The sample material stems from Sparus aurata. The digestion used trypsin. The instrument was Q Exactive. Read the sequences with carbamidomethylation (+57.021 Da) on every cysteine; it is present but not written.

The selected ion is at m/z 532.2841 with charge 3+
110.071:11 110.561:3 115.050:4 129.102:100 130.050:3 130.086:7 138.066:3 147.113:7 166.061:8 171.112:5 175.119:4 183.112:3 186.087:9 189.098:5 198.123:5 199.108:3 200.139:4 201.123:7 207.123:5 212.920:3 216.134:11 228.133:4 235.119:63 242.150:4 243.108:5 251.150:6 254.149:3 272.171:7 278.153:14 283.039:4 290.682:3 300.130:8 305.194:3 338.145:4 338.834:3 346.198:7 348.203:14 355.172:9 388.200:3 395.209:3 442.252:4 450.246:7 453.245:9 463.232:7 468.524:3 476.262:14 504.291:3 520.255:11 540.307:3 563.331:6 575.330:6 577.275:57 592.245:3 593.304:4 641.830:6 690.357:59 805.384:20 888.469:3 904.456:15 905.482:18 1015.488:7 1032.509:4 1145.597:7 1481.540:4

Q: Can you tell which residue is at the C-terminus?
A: It is lysine (K).

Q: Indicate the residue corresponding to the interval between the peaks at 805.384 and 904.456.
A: The gap equals 99.072 and corresponds to valine (V), which has a residue mass of 99.068.

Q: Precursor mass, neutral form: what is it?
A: The calculation (m/z − 1.00728) × 3 returns 1593.830 Da.

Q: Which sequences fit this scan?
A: SKPHIQVDIGGGQMK [confident, 99%]

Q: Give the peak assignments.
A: 110.07 immonium H, 115.05 int. GG, 129.10 y1-H2O, 130.09 y1-NH3, 147.11 y1, 171.11 int. IG, 186.09 int. GQ, 198.12 b2-H2O, 199.11 b2-NH3, 200.14 int. QV-CO, 207.12 int. PH-CO, 216.13 b2, 228.13 int. QV, 235.12 int. PH, 242.15 int. IQ, 243.11 int. GGQ, 251.15 int. HI, 278.15 y2, 300.13 int. GGGQ, 346.20 b6^2+, 348.20 int. PHI, 388.20 y3-H2O, 450.25 b4, 453.25 b8^2+, 463.23 y4, 476.26 int. PHIQ, 520.26 y5, 563.33 b5, 575.33 int. PHIQV, 577.28 y6, 641.83 y12^2+, 690.36 y7, 805.38 y8, 904.46 y9, 905.48 b8, 1015.49 y10-NH3, 1032.51 y10, 1145.60 y11

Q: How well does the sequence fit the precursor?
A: m/z (calc) = 532.2838; error = +0.5 ppm.

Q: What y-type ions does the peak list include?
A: y1, y2, y4, y5, y6, y7, y8, y9, y10, y11 and y12.

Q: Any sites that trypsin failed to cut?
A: The peptide contains none.